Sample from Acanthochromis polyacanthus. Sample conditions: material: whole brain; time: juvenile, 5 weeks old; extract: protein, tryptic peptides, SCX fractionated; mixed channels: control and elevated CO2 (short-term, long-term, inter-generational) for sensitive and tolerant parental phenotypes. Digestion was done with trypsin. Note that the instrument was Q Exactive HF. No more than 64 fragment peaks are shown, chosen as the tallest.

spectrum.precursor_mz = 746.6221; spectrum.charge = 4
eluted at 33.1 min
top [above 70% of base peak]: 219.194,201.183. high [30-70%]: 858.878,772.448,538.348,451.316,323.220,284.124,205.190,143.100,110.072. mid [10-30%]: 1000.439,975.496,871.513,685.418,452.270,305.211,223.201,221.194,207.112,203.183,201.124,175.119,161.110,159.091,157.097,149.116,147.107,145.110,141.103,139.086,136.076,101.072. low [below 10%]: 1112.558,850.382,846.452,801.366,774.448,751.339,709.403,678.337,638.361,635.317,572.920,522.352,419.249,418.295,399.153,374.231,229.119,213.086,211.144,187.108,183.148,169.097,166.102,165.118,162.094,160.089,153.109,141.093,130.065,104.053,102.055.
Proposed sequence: (+304.21)-FWAHEHWGMDDPADIVSFSK(+304.21) (0.99)
Modified residues: an iTRAQ 8-plex tag on the N-terminus and an iTRAQ 8-plex tag on K20
Elemental formula: C124[13C]14H195N33[15N]2O37S
Theoretical neutral mass: 2982.4584 Da
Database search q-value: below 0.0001
Organism: Acanthochromis polyacanthus
Observed mass: 2982.459 Da
Order taken from the database: F1-W2, W7-G8, M9-D10, P12-D14
Matched peaks: 451.316 [y1]; 538.348 [y2]; 685.418 [y3]; 772.448 [y4]; 871.513 [y5]; 638.361 [b2]; 709.403 [b3]; 846.452 [b4]; 975.496 [b5]; 1112.558 [b6]; 678.337 [b8²⁺]; 801.366 [b10²⁺]; 858.878 [b11²⁺]; 572.920 [b11³⁺]; 1000.439 [b14²⁺]; 284.124 [int. DPA]; 399.153 [int. DDPA]; 102.055 [immonium E]; 104.053 [immonium M]; 110.072 [immonium H]; 159.091 [immonium W]; 305.211 [intact tag]